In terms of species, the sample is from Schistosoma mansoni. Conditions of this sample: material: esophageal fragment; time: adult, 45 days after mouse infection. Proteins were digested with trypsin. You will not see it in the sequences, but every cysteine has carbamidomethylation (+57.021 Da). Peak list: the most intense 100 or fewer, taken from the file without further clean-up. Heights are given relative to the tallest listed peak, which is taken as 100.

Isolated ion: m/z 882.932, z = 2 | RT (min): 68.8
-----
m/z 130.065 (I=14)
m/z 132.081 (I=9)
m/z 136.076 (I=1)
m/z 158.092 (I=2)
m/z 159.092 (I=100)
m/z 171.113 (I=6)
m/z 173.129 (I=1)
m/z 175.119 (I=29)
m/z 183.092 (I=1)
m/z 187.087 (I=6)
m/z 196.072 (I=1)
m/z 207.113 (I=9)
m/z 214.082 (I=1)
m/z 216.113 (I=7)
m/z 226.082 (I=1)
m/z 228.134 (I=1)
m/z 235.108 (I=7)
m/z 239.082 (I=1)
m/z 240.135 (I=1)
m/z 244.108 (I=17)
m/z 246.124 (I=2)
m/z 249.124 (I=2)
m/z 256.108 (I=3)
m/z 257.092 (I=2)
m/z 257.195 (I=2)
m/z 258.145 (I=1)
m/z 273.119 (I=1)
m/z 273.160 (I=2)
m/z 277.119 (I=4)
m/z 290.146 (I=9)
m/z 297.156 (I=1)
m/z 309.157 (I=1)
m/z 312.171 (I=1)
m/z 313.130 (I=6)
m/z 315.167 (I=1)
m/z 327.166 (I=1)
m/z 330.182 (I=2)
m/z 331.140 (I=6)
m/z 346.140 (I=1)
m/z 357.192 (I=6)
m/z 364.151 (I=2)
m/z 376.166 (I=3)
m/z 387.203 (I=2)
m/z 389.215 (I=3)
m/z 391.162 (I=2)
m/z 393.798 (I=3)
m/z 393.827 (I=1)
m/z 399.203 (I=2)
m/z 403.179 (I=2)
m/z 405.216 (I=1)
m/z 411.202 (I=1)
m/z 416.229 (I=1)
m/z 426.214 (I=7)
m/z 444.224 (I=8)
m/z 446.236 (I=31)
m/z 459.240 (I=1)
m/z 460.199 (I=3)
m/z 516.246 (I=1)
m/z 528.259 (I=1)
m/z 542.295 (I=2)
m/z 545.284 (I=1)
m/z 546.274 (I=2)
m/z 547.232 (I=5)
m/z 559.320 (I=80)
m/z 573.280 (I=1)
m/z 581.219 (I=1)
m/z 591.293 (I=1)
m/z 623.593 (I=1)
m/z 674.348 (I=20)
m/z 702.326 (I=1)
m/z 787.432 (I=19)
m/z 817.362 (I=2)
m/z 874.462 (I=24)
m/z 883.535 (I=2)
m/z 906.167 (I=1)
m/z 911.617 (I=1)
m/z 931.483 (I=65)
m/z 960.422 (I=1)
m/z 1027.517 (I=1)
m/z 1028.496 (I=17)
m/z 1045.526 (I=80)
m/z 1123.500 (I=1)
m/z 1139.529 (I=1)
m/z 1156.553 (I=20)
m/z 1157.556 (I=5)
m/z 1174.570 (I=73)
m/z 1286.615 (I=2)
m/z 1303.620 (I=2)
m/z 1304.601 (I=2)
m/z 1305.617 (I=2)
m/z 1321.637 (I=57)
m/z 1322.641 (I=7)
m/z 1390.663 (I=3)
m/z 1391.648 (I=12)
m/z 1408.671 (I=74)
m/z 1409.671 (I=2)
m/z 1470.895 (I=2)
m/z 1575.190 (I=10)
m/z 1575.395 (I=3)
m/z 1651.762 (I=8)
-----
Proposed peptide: IGWSFENGSLDLGVDR, probability 99%
PTMs: none
Intensity explained: 88%
Cleavages seen: 15 of 15
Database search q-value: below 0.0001
Measured neutral mass: 1763.849 Da
Order not shown by the fragments: none
Labelled peaks: y1 (175.119), y2 (290.146), y3 (389.215), y4 (446.236), y5 (559.320), y6 (674.348), y7 (787.432), y8 (874.462), y9 (931.483), y10 (1045.526), y11 (1174.570), y12 (1321.637), y13 (1408.671), y15 (1651.762), b2 (171.113), b3 (357.192), b4 (444.224), b5 (591.293), y1-NH3 (158.092), y2-NH3 (273.119), y5-NH3 (542.295), y10-H2O (1027.517), y10-NH3 (1028.496), y11-H2O (1156.553), y12-H2O (1303.620), y12-NH3 (1304.601), y13-H2O (1390.663), y13-NH3 (1391.648), b4-H2O (426.214), b5-H2O (573.280), b6-H2O (702.326), b9-H2O (960.422), a4 (416.229), int SF-CO (207.113), int GW-CO (216.113), int SF (235.108), int GSL-H2O (240.135), int GW (244.108), int FE-CO (249.124), int GSL (258.145), int FE (277.119), int GWS-H2O (313.130), int GWS (331.140), int SFE-H2O (346.140), int SFE (364.151), int FEN (391.162), W immonium (159.092), y11-H2O isotope (1157.556), y12 isotope (1322.641), y13 isotope (1409.671)